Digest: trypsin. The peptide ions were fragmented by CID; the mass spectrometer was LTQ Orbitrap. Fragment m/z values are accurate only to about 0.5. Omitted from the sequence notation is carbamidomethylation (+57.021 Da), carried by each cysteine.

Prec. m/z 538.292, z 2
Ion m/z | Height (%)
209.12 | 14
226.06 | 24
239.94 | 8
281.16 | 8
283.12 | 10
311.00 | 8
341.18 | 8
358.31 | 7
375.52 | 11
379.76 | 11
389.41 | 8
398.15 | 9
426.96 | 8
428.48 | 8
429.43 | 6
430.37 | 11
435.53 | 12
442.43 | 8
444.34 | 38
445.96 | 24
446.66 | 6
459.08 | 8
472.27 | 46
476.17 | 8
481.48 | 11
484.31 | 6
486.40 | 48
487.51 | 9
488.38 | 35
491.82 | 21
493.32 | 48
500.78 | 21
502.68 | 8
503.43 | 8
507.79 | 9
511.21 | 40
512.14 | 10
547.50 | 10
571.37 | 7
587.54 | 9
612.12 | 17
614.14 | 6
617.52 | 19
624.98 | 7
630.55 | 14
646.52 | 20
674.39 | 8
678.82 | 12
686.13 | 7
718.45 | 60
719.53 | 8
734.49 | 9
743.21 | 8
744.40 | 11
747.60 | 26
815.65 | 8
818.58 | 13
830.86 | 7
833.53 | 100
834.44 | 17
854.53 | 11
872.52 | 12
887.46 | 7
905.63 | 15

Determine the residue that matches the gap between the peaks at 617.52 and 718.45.
A gap of 100.93 fits threonine (T), residue mass 101.05.

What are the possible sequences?
NKDTEISIR - high, 99%

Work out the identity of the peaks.
226.06,b2-NH3+
341.18,b3-NH3+
375.52,y3+
481.48,y8++
488.38,y4+
571.37,b5-NH3+
617.52,y5+
718.45,y6+
719.53,y6+ isotope
833.53,y7+
834.44,y7+ isotope